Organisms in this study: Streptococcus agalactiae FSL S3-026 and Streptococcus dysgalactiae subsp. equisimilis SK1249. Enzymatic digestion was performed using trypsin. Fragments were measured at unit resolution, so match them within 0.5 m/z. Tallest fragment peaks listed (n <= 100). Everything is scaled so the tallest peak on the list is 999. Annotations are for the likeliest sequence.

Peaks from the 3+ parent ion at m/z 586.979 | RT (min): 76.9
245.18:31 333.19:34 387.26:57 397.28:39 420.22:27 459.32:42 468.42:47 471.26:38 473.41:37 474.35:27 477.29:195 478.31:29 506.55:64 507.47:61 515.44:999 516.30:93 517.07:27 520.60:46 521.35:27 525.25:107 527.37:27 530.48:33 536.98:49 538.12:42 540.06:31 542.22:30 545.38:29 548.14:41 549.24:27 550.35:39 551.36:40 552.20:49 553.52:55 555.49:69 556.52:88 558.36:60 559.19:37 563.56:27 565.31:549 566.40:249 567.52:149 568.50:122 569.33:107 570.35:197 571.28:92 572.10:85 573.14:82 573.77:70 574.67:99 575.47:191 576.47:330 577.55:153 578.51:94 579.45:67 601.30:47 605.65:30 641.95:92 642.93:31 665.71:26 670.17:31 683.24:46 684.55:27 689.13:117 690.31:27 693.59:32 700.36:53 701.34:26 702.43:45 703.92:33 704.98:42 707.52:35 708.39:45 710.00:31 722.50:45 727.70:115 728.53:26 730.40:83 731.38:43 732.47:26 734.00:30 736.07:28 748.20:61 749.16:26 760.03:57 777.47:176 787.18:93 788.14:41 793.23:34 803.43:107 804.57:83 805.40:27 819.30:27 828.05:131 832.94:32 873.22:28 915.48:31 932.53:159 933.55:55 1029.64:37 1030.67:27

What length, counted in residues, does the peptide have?
Peptide length = 16 residues.

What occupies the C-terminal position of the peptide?
That is lysine (K).

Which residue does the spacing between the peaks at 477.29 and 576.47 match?
The match is valine (V): gap 99.18, residue mass 99.07.

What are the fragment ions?
- 515.44: y_9^2+
- 565.31: b_6-H2O
- 576.47: y_5
- 566.40: b_6-H2O isotope
- 477.29: y_4
- 932.53: y_8
- 577.55: y_5 isotope
- 689.13: y_12^2+
- 803.43: y_7
- 787.18: y_14^2+
- 641.95: b_12^2+
- 730.40: b_7
- 558.36: y_5-H2O
- 933.55: y_8 isotope
- 731.38: b_7 isotope
- 459.32: y_4-H2O
- 1029.64: y_9
- 333.19: y_2
- 478.31: y_4 isotope
- 1030.67: y_9 isotope
- 420.22: y_3

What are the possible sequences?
{"ADPVSIFPENLVGSWK": "90%"}

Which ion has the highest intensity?
The peak at m/z 515.44 is the ion y_9^2+, which here means the last 9 residues (PENLVGSWK), charge 2+.

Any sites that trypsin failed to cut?
No.

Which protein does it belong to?
Predicted membrane protein (NCTC8185_01131, A0A837KXQ9, Streptococcus agalactiae), residues 419 to 434; the same sequence is also encoded elsewhere (other genes: 4).

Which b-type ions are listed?
b7 and b12.